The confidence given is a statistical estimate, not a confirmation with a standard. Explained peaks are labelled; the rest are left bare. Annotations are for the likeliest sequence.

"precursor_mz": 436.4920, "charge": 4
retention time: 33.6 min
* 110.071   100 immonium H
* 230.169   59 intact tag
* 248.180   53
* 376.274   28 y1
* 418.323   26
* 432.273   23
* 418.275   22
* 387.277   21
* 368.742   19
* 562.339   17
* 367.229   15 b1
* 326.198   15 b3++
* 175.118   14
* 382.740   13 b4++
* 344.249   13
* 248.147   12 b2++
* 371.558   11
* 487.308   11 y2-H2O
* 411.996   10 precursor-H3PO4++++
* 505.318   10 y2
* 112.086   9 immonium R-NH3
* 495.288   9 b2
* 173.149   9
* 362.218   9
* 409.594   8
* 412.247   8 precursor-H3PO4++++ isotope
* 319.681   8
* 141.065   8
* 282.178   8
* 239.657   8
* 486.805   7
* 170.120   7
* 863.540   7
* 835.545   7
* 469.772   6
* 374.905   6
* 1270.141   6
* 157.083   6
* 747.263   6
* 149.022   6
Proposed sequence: (+229.16)-HQRIHT(+79.97)REK(+229.16) (favoured) or (+229.16)-RHQLVHT(+79.97)GEK(+229.16) (outside chance)

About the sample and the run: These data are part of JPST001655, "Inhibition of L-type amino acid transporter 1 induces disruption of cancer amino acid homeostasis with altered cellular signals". Source organism: Homo sapiens. The proteins had been digested by trypsin. Instrument for these spectra: Q Exactive.